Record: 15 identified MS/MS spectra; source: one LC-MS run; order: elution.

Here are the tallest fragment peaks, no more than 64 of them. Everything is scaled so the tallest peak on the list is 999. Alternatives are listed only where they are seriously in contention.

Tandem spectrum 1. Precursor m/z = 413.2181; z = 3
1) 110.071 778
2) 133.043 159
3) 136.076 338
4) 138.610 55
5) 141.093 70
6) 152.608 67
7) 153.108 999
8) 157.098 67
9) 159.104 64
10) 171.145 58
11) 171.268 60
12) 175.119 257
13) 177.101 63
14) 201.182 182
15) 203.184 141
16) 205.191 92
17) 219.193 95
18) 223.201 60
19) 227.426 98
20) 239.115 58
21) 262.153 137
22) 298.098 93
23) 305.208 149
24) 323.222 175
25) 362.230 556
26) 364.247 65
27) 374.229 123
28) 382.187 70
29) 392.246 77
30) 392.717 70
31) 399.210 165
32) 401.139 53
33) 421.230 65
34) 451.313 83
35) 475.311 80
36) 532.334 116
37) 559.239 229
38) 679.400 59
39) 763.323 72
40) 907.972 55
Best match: [+304.2054]-GLGFC[+57.0215]HSR, 99%
Explained peaks:
m/z 110.071: immonium H
m/z 133.043: immonium C(cam)
m/z 175.119: y1+
m/z 262.153: y2+
m/z 305.208: tag ion
m/z 362.230: b1+
m/z 382.187: y3-NH3+
m/z 399.210: y3+
m/z 475.311: b2+
m/z 532.334: b3+
m/z 559.239: y4+
m/z 679.400: b4+
m/z 763.323: y6+

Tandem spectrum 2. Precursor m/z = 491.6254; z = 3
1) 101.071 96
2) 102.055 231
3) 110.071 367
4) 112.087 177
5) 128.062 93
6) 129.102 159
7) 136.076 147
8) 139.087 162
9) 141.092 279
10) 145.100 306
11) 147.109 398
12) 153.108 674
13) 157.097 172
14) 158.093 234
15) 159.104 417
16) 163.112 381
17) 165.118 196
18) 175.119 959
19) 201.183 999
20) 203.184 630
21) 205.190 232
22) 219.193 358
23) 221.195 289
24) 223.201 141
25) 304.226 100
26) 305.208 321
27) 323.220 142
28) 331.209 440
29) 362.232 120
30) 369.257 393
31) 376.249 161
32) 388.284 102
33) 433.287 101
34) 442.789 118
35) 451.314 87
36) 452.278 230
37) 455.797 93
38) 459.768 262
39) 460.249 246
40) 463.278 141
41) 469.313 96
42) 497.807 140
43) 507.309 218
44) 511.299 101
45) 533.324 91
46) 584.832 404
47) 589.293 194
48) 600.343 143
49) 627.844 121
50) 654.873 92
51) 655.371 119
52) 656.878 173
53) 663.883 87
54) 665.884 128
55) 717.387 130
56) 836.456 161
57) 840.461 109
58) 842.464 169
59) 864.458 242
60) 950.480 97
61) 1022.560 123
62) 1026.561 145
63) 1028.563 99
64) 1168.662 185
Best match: [+304.2054]-FK[+304.2054]EEGVR, 99%
Explained peaks:
m/z 102.055: immonium E
m/z 112.087: immonium R-NH3
m/z 158.093: y1-NH3+
m/z 175.119: y1+
m/z 305.208: tag ion
m/z 331.209: y3+
m/z 442.789: b2++
m/z 452.278: b1+
m/z 460.249: y4+
m/z 507.309: b3++
m/z 511.299: y6++
m/z 589.293: y5+
m/z 600.343: b5++

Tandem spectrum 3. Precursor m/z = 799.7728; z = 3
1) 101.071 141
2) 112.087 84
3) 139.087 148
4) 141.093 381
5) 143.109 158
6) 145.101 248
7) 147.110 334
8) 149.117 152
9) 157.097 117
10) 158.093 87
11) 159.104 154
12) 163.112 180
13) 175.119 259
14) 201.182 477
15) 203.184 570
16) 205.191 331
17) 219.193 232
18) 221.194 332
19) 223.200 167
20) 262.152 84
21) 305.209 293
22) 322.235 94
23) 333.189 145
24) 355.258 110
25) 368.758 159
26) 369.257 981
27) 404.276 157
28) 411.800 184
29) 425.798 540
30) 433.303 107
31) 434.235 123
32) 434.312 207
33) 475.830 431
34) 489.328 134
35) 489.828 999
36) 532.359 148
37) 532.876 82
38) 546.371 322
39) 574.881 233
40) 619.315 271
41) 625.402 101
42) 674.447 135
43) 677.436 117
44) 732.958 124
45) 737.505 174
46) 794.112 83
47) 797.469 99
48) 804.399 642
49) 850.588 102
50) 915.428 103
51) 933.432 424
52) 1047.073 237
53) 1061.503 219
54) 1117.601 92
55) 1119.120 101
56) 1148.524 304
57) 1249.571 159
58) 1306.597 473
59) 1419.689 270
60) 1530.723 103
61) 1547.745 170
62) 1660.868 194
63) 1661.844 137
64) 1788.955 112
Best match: [+304.2054]-K[+304.2054]LQLGTSQEGQGQTASR, 90%
Explained peaks:
m/z 101.071: immonium Q
m/z 112.087: immonium R-NH3
m/z 158.093: y1-NH3+
m/z 175.119: y1+
m/z 262.152: y2+
m/z 305.209: tag ion
m/z 333.189: y3+
m/z 369.257: b1++
m/z 425.798: b2++
m/z 434.235: y4+
m/z 489.828: b3++
m/z 546.371: b4++
m/z 574.881: b5++
m/z 619.315: y6+
m/z 625.402: b6++
m/z 732.958: b8++
m/z 737.505: b1+
m/z 794.112: parent-NH3+++
m/z 797.469: b9++
m/z 804.399: y8+
m/z 850.588: b2+
m/z 915.428: y9-H2O+
m/z 933.432: y9+
m/z 1061.503: y10+
m/z 1148.524: y11+
m/z 1249.571: y12+
m/z 1306.597: y13+
m/z 1419.689: y14+
m/z 1530.723: y15-NH3+
m/z 1547.745: y15+

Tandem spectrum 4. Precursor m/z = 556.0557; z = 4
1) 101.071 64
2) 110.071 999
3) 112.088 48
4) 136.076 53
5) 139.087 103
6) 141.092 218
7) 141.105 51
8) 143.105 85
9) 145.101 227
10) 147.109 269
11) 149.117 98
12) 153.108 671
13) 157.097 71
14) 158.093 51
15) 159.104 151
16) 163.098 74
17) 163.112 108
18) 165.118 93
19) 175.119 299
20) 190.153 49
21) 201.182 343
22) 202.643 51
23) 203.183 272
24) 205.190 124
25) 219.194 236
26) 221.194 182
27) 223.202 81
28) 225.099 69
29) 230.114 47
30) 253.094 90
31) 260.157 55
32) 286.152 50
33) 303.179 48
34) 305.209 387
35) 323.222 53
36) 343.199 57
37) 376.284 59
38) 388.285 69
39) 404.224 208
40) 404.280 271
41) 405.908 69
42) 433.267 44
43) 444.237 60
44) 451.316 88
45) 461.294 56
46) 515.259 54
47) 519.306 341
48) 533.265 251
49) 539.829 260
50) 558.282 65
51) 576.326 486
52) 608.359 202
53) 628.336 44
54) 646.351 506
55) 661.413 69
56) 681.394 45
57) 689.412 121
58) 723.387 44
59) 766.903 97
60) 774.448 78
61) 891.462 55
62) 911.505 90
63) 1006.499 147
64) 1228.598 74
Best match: [+304.2054]-VDGLSDDHK[+304.2054]IETQR, 99%
Explained peaks:
m/z 101.071: immonium Q
m/z 110.071: immonium H
m/z 112.088: immonium R-NH3
m/z 158.093: y1-NH3+
m/z 175.119: y1+
m/z 225.099: internal DH-CO
m/z 230.114: internal TQ
m/z 253.094: internal DH
m/z 286.152: y2-NH3+
m/z 303.179: y2+
m/z 376.284: a1+
m/z 404.224: y3+
m/z 404.280: b1+
m/z 405.908: y7+++
m/z 515.259: y4-H2O+
m/z 519.306: b2+
m/z 533.265: y4+
m/z 539.829: y6++
m/z 576.326: b3+
m/z 608.359: y7++
m/z 628.336: y5-H2O+
m/z 646.351: y5+
m/z 661.413: a4+
m/z 689.412: b4+
m/z 723.387: y9++
m/z 766.903: y10++
m/z 891.462: b6+
m/z 1006.499: b7+

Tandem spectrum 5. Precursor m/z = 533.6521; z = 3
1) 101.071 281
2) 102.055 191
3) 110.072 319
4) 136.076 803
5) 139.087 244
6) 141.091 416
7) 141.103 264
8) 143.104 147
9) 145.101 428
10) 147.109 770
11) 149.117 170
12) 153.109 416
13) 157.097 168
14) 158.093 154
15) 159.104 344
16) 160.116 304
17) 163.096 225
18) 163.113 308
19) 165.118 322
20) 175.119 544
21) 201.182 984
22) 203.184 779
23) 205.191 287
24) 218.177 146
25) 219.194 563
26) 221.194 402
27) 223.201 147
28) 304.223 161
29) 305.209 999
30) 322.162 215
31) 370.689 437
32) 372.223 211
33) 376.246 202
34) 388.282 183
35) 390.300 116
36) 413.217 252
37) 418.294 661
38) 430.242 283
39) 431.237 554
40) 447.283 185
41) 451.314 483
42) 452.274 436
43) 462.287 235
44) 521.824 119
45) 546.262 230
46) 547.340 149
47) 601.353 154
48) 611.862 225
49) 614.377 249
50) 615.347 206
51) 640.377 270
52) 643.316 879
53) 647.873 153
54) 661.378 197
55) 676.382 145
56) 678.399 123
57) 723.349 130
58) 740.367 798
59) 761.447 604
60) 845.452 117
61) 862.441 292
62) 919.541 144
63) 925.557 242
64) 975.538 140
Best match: [+304.2054]-K[+304.2054]GEFVPGTR, 90%
Explained peaks:
m/z 102.055: immonium E
m/z 158.093: y1-NH3+
m/z 175.119: y1+
m/z 413.217: y4-NH3+
m/z 430.242: y4+
m/z 462.287: b3++
m/z 676.382: y6+
m/z 862.441: y8+

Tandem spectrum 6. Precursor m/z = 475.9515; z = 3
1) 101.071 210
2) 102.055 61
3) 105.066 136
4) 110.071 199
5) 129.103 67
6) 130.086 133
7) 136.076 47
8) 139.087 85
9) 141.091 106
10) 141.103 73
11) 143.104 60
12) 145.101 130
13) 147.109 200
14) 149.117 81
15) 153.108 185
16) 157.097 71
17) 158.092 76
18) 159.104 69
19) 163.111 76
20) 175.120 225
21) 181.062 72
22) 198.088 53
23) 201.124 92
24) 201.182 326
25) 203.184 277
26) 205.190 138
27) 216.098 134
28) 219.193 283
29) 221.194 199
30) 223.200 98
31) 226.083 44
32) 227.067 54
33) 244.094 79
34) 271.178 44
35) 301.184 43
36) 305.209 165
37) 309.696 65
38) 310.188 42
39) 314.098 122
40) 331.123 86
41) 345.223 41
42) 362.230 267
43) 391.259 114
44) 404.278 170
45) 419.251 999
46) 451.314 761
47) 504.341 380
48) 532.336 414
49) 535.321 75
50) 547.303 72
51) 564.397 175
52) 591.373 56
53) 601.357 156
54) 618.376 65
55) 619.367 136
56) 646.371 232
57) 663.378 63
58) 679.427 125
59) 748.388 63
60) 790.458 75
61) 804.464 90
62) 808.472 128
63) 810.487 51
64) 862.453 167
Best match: [+304.2054]-GGLSQDLK[+304.2054], 99%
Explained peaks:
m/z 101.071: immonium Q
m/z 305.209: tag ion
m/z 331.123: internal SQD
m/z 362.230: b1+
m/z 391.259: a2+
m/z 419.251: b2+
m/z 451.314: y1+
m/z 504.341: a3+
m/z 532.336: b3+
m/z 564.397: y2+
m/z 591.373: a4+
m/z 601.357: b4-H2O+
m/z 619.367: b4+
m/z 679.427: y3+
m/z 790.458: y4-NH3+
m/z 862.453: b6+

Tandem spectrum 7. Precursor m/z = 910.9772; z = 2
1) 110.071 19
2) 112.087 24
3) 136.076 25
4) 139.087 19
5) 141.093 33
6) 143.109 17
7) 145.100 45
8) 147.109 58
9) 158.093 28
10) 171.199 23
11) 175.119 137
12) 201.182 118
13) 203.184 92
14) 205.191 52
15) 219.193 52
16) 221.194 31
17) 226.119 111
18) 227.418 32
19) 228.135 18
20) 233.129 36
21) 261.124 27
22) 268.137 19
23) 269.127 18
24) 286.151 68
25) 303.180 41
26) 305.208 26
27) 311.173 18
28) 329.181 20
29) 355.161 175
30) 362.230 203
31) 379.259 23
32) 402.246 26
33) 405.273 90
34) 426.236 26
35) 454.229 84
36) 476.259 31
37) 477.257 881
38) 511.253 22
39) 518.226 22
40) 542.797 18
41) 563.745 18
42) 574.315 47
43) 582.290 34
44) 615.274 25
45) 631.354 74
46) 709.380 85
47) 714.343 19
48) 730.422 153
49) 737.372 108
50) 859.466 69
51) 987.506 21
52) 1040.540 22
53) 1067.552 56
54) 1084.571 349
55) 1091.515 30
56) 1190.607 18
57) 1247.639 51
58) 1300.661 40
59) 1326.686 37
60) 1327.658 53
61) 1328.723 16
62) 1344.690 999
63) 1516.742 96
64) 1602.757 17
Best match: [+304.2054]-GDPYPQEVGATVQR, 99%
Explained peaks:
m/z 112.087: immonium R-NH3
m/z 136.076: immonium Y
m/z 158.093: y1-NH3+
m/z 175.119: y1+
m/z 226.119: internal PQ
m/z 228.135: internal VQ
m/z 233.129: internal PY-CO
m/z 261.124: internal PY
m/z 286.151: y2-NH3+
m/z 303.180: y2+
m/z 311.173: internal TVQ-H2O
m/z 329.181: internal TVQ
m/z 355.161: internal PQE
m/z 362.230: b1+
m/z 402.246: y3+
m/z 454.229: internal PQEV
m/z 477.257: b2+
m/z 511.253: internal PQEVG
m/z 518.226: internal YPQE
m/z 542.797: y10++
m/z 574.315: b3+
m/z 582.290: internal PQEVGA
m/z 615.274: internal PYPQE
m/z 631.354: y6+
m/z 709.380: a4+
m/z 714.343: internal PYPQEV
m/z 730.422: y7+
m/z 737.372: b4+
m/z 859.466: y8+
m/z 987.506: y9+
m/z 1067.552: y10-NH3+
m/z 1084.571: y10+
m/z 1091.515: b7+
m/z 1190.607: b8+
m/z 1247.639: b9+
m/z 1300.661: b10-H2O+
m/z 1326.686: y12-H2O+
m/z 1327.658: y12-NH3+
m/z 1344.690: y12+

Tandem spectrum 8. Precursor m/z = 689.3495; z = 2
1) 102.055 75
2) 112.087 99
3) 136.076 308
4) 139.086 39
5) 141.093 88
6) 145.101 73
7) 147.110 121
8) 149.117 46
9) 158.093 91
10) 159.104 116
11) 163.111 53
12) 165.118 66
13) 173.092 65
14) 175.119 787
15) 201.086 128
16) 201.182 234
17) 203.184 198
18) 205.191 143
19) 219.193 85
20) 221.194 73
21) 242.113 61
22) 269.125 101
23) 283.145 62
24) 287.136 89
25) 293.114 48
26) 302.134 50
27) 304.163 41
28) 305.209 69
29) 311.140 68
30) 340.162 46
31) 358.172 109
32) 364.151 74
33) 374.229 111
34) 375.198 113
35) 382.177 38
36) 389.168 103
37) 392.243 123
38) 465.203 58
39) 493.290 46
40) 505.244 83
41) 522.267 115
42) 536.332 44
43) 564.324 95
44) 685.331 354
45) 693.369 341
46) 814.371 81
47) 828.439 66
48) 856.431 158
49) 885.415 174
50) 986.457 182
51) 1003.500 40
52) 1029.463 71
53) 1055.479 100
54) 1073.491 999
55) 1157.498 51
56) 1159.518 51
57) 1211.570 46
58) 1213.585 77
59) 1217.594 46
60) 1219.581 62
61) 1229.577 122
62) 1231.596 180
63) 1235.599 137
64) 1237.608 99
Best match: [+304.2054]-STAEYFAER, 99%
Explained peaks:
m/z 102.055: immonium E
m/z 112.087: immonium R-NH3
m/z 136.076: immonium Y
m/z 158.093: y1-NH3+
m/z 173.092: internal TA
m/z 175.119: y1+
m/z 201.086: internal AE
m/z 283.145: internal YF-CO
m/z 287.136: y2-NH3+
m/z 293.114: internal EY
m/z 302.134: internal TAE
m/z 304.163: y2+
m/z 311.140: internal YF
m/z 358.172: y3-NH3+
m/z 364.151: internal AEY
m/z 375.198: y3+
m/z 382.177: internal YFA
m/z 392.243: b1+
m/z 493.290: b2+
m/z 505.244: y4-NH3+
m/z 522.267: y4+
m/z 536.332: a3+
m/z 564.324: b3+
m/z 685.331: y5+
m/z 693.369: b4+
m/z 814.371: y6+
m/z 828.439: a5+
m/z 856.431: b5+
m/z 885.415: y7+
m/z 986.457: y8+
m/z 1003.500: b6+

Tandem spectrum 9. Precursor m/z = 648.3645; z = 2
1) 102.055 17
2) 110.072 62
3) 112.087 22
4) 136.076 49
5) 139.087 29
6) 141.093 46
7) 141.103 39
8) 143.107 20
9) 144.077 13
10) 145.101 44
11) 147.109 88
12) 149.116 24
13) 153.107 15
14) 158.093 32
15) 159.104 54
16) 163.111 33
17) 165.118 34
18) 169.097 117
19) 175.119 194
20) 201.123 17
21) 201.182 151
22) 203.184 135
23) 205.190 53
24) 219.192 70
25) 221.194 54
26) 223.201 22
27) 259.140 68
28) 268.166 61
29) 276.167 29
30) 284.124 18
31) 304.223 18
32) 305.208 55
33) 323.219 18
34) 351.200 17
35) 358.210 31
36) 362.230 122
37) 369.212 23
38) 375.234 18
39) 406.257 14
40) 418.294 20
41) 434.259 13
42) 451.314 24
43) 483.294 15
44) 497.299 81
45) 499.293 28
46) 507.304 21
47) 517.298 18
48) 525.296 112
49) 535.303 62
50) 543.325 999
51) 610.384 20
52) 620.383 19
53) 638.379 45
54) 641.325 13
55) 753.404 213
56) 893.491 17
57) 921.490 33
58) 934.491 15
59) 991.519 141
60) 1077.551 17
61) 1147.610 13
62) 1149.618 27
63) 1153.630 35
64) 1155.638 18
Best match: [+304.2054]-GYLDPAVTR, 99%
Explained peaks:
m/z 112.087: immonium R-NH3
m/z 136.076: immonium Y
m/z 141.103: internal PA-CO
m/z 158.093: y1-NH3+
m/z 169.097: internal PA
m/z 175.119: y1+
m/z 201.123: internal VT
m/z 259.140: y2-NH3+
m/z 268.166: internal PAV
m/z 276.167: y2+
m/z 284.124: internal DPA
m/z 358.210: y3-NH3+
m/z 362.230: b1+
m/z 369.212: internal PAVT
m/z 375.234: y3+
m/z 497.299: a2+
m/z 525.296: b2+
m/z 543.325: y5+
m/z 610.384: a3+
m/z 638.379: b3+
m/z 641.325: y6-NH3+
m/z 753.404: b4+
m/z 921.490: b6+
m/z 934.491: y8+

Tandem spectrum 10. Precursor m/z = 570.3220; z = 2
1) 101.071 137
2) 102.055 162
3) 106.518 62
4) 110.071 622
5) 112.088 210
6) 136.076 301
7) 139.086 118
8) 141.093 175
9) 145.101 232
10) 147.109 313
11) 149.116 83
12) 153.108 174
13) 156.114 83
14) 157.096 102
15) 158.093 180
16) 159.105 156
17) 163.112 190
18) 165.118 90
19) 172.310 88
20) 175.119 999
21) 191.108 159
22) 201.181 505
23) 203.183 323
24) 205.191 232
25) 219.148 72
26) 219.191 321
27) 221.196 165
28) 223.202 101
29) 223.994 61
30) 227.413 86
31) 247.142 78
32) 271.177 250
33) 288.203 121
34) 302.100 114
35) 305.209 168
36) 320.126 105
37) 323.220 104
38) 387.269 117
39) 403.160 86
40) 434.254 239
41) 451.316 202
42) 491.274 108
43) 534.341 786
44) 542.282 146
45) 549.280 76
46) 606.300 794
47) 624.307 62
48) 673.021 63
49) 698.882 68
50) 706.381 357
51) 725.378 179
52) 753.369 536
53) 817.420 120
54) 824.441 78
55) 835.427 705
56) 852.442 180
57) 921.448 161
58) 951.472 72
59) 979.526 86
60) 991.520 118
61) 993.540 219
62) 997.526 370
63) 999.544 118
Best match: [+304.2054]-EGDFVLR, 99%
Explained peaks:
m/z 102.055: immonium E
m/z 112.088: immonium R-NH3
m/z 158.093: y1-NH3+
m/z 175.119: y1+
m/z 271.177: y2-NH3+
m/z 288.203: y2+
m/z 320.126: internal GDF
m/z 387.269: y3+
m/z 434.254: b1+
m/z 491.274: b2+
m/z 534.341: y4+
m/z 606.300: b3+
m/z 706.381: y6+
m/z 725.378: a4+
m/z 753.369: b4+
m/z 824.441: a5+
m/z 852.442: b5+

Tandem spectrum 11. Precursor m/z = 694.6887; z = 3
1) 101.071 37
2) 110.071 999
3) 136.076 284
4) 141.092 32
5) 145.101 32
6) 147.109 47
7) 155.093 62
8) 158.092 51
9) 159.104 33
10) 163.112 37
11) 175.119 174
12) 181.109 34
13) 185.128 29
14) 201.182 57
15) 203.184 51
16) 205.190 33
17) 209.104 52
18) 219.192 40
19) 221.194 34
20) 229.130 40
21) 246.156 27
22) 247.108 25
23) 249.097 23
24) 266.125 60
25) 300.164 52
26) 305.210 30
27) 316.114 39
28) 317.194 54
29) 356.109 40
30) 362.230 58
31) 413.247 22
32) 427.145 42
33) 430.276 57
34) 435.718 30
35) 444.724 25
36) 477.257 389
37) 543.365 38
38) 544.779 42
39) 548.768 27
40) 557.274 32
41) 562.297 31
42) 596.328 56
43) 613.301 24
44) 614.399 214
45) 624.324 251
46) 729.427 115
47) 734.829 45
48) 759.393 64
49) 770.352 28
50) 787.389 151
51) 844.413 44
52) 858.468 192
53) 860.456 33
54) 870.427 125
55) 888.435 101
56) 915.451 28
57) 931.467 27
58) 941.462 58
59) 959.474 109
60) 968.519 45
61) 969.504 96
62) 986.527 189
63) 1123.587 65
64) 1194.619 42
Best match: [+304.2054]-GDFYTAHQEDALLAAR, 99%
Explained peaks:
m/z 101.071: immonium Q
m/z 110.071: immonium H
m/z 136.076: immonium Y
m/z 158.092: y1-NH3+
m/z 175.119: y1+
m/z 181.109: internal AH-CO
m/z 185.128: internal AL
m/z 209.104: internal AH
m/z 229.130: y2-NH3+
m/z 246.156: y2+
m/z 266.125: internal HQ
m/z 300.164: y3-NH3+
m/z 305.210: tag ion
m/z 316.114: internal EDA
m/z 317.194: y3+
m/z 362.230: b1+
m/z 413.247: y4-NH3+
m/z 430.276: y4+
m/z 477.257: b2+
m/z 543.365: y5+
m/z 548.768: b7++
m/z 562.297: y10++
m/z 596.328: a3+
m/z 614.399: y6+
m/z 624.324: b3+
m/z 729.427: y7+
m/z 734.829: b10++
m/z 759.393: a4+
m/z 770.352: b11++
m/z 787.389: b4+
m/z 858.468: y8+
m/z 870.427: b5-H2O+
m/z 888.435: b5+
m/z 941.462: b6-H2O+
m/z 959.474: b6+
m/z 968.519: y9-H2O+
m/z 969.504: y9-NH3+
m/z 986.527: y9+
m/z 1123.587: y10+
m/z 1194.619: y11+

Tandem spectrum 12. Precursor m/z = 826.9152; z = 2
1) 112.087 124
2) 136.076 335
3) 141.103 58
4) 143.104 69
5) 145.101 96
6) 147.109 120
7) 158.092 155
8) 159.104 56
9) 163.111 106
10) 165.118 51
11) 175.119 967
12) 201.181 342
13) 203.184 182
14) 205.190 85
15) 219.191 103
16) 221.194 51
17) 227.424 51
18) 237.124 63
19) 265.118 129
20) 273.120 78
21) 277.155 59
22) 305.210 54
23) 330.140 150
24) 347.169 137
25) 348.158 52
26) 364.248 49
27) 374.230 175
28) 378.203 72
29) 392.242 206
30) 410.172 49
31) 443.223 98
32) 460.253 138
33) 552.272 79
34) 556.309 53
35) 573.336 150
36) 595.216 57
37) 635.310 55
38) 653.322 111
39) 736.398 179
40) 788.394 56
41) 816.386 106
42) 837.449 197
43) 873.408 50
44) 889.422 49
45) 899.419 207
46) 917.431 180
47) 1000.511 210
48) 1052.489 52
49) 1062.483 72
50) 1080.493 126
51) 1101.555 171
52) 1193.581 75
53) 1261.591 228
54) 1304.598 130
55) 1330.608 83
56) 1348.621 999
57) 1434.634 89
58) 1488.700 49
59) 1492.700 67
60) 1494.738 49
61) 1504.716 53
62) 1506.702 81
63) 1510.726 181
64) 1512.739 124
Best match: [+304.2054]-SC[+57.0215]TYTYLLGDR, 99%
Explained peaks:
m/z 112.087: immonium R-NH3
m/z 136.076: immonium Y
m/z 158.092: y1-NH3+
m/z 175.119: y1+
m/z 237.124: internal TY-CO
m/z 265.118: internal TY
m/z 273.120: y2-NH3+
m/z 277.155: internal YL
m/z 330.140: y3-NH3+
m/z 347.169: y3+
m/z 364.248: a1+
m/z 378.203: internal TYL
m/z 392.242: b1+
m/z 443.223: y4-NH3+
m/z 460.253: y4+
m/z 552.272: b2+
m/z 556.309: y5-NH3+
m/z 573.336: y5+
m/z 635.310: b3-H2O+
m/z 653.322: b3+
m/z 736.398: y6+
m/z 788.394: a4+
m/z 816.386: b4+
m/z 837.449: y7+
m/z 899.419: b5-H2O+
m/z 917.431: b5+
m/z 1000.511: y8+
m/z 1062.483: b6-H2O+
m/z 1080.493: b6+
m/z 1101.555: y9+
m/z 1193.581: b7+
m/z 1261.591: y10+

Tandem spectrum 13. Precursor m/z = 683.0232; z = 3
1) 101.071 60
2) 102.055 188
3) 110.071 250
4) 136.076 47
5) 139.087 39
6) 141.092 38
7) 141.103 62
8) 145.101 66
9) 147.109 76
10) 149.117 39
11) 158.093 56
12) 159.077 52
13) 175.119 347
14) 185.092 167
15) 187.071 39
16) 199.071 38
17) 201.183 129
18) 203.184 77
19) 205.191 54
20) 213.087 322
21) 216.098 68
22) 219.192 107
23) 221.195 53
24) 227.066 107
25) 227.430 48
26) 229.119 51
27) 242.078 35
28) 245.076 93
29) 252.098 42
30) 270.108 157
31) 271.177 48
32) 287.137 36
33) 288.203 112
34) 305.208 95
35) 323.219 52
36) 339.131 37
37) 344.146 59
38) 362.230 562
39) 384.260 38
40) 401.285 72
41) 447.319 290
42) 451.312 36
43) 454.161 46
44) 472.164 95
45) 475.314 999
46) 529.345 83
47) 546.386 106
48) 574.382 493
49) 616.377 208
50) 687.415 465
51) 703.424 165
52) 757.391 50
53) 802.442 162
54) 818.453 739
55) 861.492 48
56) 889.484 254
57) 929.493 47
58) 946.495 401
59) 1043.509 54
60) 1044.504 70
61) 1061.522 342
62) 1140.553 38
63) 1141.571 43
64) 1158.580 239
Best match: [+304.2054]-GLVEDAPDGSDASQLLR, 99%
Explained peaks:
m/z 101.071: immonium Q
m/z 102.055: immonium E
m/z 158.093: y1-NH3+
m/z 159.077: internal AS
m/z 175.119: y1+
m/z 185.092: internal PD-CO
m/z 187.071: internal DA
m/z 213.087: internal PD
m/z 216.098: internal SQ
m/z 227.066: internal ED-H2O
m/z 229.119: internal VE
m/z 245.076: internal ED
m/z 270.108: internal PDG
m/z 271.177: y2-NH3+
m/z 287.137: internal ASQ
m/z 288.203: y2+
m/z 344.146: internal VED
m/z 362.230: b1+
m/z 384.260: y3-NH3+
m/z 401.285: y3+
m/z 447.319: a2+
m/z 472.164: internal PDGSD
m/z 475.314: b2+
m/z 529.345: y4+
m/z 546.386: a3+
m/z 574.382: b3+
m/z 616.377: y5+
m/z 687.415: y6+
m/z 703.424: b4+
m/z 802.442: y7+
m/z 818.453: b5+
m/z 861.492: a6+
m/z 889.484: b6+
m/z 946.495: y9+
m/z 1043.509: y10-H2O+
m/z 1044.504: y10-NH3+
m/z 1061.522: y10+
m/z 1140.553: y11-H2O+
m/z 1158.580: b9+

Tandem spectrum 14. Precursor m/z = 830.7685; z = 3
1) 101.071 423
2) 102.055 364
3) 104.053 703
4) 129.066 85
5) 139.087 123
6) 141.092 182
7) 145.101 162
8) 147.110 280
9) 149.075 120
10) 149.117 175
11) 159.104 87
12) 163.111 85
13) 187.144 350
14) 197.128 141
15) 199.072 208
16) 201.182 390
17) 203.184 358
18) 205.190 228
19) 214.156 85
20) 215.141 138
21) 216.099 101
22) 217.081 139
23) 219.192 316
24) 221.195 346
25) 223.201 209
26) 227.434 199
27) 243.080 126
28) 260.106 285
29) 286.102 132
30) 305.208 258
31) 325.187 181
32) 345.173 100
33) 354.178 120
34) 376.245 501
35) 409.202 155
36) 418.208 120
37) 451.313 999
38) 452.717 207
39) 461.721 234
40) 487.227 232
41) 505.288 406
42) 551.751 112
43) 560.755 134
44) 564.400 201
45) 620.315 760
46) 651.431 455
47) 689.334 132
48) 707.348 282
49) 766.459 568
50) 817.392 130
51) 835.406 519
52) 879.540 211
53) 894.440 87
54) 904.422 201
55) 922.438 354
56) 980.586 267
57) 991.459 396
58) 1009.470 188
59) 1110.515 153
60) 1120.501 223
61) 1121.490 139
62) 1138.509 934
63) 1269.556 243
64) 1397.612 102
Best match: [+304.2054]-AEDSQSSEMQLTIDSLK[+304.2054], 99%
Explained peaks:
m/z 101.071: immonium Q
m/z 102.055: immonium E
m/z 104.053: immonium M
m/z 199.072: internal SE-H2O
m/z 216.099: internal SQ
m/z 217.081: internal SE
m/z 260.106: internal MQ
m/z 305.208: tag ion
m/z 376.245: b1+
m/z 451.313: y1+
m/z 505.288: b2+
m/z 564.400: y2+
m/z 620.315: b3+
m/z 651.431: y3+
m/z 689.334: b4-H2O+
m/z 707.348: b4+
m/z 766.459: y4+
m/z 817.392: b5-H2O+
m/z 835.406: b5+
m/z 879.540: y5+
m/z 894.440: a6+
m/z 904.422: b6-H2O+
m/z 922.438: b6+
m/z 980.586: y6+
m/z 991.459: b7-H2O+
m/z 1009.470: b7+
m/z 1110.515: a8+
m/z 1120.501: b8-H2O+
m/z 1121.490: b8-NH3+
m/z 1138.509: b8+
m/z 1269.556: b9+
m/z 1397.612: b10+

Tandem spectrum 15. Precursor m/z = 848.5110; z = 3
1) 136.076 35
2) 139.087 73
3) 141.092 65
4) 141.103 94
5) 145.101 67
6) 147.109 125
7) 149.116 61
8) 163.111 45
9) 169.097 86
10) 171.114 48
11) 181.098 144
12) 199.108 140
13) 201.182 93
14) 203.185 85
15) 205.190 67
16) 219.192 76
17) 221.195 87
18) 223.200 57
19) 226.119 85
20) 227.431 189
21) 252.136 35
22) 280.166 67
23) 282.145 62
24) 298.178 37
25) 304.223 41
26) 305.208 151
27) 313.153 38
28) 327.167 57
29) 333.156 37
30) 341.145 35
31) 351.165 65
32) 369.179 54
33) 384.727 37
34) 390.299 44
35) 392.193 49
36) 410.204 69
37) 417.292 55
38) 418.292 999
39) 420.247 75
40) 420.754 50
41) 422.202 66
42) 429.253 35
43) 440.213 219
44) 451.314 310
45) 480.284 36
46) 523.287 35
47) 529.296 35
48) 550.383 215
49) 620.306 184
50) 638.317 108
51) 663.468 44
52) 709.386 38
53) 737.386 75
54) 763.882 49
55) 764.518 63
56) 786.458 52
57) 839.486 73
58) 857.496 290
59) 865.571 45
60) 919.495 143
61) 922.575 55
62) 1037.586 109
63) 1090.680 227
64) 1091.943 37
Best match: [+304.2054]-IPPSSAPTVLSVPAGTTIVK[+304.2054], 99%
Explained peaks:
m/z 226.119: internal PAG
m/z 282.145: internal PPS
m/z 305.208: tag ion
m/z 327.167: internal PAGT
m/z 390.299: a1+
m/z 418.292: b1+
m/z 440.213: internal PPSSA
m/z 451.314: y1+
m/z 550.383: y2+
m/z 663.468: y3+
m/z 764.518: y4+
m/z 786.458: b5+
m/z 839.486: b6-H2O+
m/z 857.496: b6+
m/z 865.571: y5+
m/z 922.575: y6+
m/z 1037.586: b8-H2O+
m/z 1090.680: y8+

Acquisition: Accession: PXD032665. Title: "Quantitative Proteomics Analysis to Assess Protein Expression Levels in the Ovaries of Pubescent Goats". The biological source of the sample is Capra hircus. Recorded for this sample: strain: Anhui white goat; material: ovary; itraq mix: prepubertal and pubertal ovaries. Proteins were cut into peptides with trypsin. The measurements were made on Q Exactive HF.